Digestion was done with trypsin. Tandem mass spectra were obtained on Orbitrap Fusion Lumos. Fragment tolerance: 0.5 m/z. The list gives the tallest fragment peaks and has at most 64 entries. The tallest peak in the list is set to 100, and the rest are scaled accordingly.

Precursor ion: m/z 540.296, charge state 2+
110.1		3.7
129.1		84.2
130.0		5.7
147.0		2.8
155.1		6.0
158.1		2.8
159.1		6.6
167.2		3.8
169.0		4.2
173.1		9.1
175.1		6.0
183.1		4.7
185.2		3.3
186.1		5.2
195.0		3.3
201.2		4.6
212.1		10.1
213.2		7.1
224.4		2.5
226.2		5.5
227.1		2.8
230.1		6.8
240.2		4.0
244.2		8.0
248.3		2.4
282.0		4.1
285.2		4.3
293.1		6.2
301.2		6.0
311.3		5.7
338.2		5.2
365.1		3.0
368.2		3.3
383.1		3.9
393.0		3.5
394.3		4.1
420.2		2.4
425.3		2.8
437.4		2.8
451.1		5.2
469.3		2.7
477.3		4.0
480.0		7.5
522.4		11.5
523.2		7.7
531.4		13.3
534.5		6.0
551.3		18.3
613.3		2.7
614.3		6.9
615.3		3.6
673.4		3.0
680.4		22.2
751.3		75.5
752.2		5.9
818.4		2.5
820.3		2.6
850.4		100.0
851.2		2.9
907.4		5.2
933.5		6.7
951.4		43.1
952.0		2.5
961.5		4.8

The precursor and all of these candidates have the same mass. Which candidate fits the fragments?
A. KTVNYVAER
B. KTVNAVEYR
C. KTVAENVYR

It's C: KTVAENVYR. Matched fragment ions of the b and y series: 6 for A, 8 for B and 10 for C.

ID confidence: confident, 99%
Fragment annotation: 158.1 y1-NH3+, 175.1 y1+, 212.1 b2-H2O+, 230.1 b2+, 301.2 a3+, 311.3 b3-H2O+, 338.2 y2+, 383.1 b4-NH3+, 420.2 y3-NH3+, 437.4 y3+, 531.4 precursor-H2O++, 551.3 y4+, 680.4 y5+, 751.3 y6+, 752.2 y6+ 13C, 850.4 y7+, 851.2 y7+ 13C, 933.5 y8-H2O+, 951.4 y8+